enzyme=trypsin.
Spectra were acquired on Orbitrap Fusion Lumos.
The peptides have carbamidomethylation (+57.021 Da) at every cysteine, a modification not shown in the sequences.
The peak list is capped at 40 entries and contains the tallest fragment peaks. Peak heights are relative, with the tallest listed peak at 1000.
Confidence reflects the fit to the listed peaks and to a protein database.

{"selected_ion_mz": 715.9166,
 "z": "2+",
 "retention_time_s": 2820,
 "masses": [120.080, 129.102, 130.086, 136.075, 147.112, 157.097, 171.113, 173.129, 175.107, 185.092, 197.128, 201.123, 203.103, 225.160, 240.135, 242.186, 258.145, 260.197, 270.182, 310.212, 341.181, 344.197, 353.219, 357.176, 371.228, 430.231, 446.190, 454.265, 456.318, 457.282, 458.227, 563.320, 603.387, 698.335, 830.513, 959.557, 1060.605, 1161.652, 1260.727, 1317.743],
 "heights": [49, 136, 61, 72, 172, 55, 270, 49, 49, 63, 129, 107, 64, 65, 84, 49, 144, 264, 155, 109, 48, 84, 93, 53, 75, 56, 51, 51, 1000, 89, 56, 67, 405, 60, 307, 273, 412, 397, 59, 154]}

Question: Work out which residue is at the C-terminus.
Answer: K, that is, lysine.

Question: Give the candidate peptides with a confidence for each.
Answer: IGVTTENIFPVIK (prob. 99%)

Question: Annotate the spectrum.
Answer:
120.08  imm(F)
129.10  y1-H2O
130.09  y1-NH3
147.11  y1
157.10  internal-GV
171.11  b2
173.13  internal-VT-CO
175.11  internal-TT-CO
185.09  internal-TT-H2O
197.13  internal-PV
201.12  internal-VT
203.10  internal-TT
240.14  internal-GVT-H2O
242.19  a3
258.15  internal-GVT
260.20  y2
270.18  b3
310.21  internal-PVI
344.20  internal-FPV
353.22  b4-H2O
357.18  internal-ENI
371.23  b4
446.19  internal-TTEN
454.27  b5-H2O
456.32  y4
457.28  internal-IFPV
458.23  internal-TENI
603.39  y5
698.34  b7-NH3
830.51  y7
959.56  y8
1060.61  y9
1161.65  y10
1260.73  y11
1317.74  y12

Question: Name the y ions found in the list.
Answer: y1, y2, y4, y5, y7, y8, y9, y10, y11 and y12.